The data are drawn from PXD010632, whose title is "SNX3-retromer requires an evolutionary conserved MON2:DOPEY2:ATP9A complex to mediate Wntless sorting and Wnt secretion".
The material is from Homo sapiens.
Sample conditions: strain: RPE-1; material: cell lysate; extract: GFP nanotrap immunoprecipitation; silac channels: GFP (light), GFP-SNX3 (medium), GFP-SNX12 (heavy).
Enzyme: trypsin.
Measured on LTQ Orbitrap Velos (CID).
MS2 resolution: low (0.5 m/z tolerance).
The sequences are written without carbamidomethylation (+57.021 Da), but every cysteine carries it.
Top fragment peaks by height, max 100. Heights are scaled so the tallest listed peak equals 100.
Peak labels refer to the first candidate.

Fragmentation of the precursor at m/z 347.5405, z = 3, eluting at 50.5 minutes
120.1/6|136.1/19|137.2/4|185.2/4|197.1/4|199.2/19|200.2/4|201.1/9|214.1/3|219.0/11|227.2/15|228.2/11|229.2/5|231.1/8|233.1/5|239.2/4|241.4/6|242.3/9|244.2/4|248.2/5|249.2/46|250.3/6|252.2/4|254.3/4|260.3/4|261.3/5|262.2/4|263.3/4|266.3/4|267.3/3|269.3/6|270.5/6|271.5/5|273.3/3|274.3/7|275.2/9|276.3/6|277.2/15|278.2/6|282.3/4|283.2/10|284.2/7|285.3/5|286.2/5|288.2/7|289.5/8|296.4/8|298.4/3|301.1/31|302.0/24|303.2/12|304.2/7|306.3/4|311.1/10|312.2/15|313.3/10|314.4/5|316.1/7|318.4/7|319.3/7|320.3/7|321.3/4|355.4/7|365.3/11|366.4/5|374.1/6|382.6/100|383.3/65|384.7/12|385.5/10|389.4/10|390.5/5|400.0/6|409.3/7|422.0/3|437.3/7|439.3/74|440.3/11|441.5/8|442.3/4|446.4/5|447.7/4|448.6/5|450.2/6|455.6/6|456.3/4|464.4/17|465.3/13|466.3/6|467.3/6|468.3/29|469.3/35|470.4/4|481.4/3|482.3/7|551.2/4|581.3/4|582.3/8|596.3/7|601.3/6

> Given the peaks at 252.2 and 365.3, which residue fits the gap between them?
gap=113.1; residue=leucine or isoleucine (L/I); residue mass=113.1

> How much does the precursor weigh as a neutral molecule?
Using (m/z − 1.00728) × 3, the mass is 1039.600 Da.

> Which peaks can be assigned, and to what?
252.2 y2 | 365.3 y3 | 464.4 y4 | 301.1 y5++ | 382.6 y6++ | 439.3 y7++ | 277.2 b2 | 249.2 a2 | 136.1 imm Y

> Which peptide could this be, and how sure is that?
YLYHVLTK[Label:2H(4)] (95%)

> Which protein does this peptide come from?
Protein CLEC16A (CLEC16A, Q2KHT3), residues 28 to 35; it is shared, with other genes numbering 1.

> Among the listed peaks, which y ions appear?
y2, y3, y4, y5, y6 and y7.